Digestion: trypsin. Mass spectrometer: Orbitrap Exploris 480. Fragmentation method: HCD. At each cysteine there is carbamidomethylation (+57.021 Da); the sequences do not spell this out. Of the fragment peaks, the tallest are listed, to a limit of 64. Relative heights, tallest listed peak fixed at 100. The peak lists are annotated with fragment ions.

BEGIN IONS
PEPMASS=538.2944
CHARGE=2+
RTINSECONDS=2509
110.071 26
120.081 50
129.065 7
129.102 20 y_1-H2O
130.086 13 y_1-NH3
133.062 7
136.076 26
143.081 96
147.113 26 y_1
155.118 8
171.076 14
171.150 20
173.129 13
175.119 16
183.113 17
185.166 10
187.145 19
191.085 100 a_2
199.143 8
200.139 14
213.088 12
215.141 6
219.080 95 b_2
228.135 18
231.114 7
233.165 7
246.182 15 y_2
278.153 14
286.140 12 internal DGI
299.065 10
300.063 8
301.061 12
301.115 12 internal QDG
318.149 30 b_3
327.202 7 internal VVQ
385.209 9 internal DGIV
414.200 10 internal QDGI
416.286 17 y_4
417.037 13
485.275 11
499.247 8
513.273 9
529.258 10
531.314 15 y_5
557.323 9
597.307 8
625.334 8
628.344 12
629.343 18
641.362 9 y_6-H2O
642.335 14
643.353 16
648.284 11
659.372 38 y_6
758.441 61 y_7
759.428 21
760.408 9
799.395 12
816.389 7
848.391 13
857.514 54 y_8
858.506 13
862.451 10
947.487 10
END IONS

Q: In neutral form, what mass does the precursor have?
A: 1074.574 Da [(m/z − 1.00728) × 2].

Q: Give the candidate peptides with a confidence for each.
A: SMVVQDGIVK
Estimated confidence: high, 99%

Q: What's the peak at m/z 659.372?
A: The peak at m/z 659.372 comes from y_6, that is, the last 6 residues (QDGIVK), charge 1+.

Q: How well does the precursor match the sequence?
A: Referenced to the computed m/z of 538.2944, the error is -0.1 ppm.

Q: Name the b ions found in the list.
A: b2 and b3.

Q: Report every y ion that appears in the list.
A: y1, y2, y4, y5, y6, y7 and y8.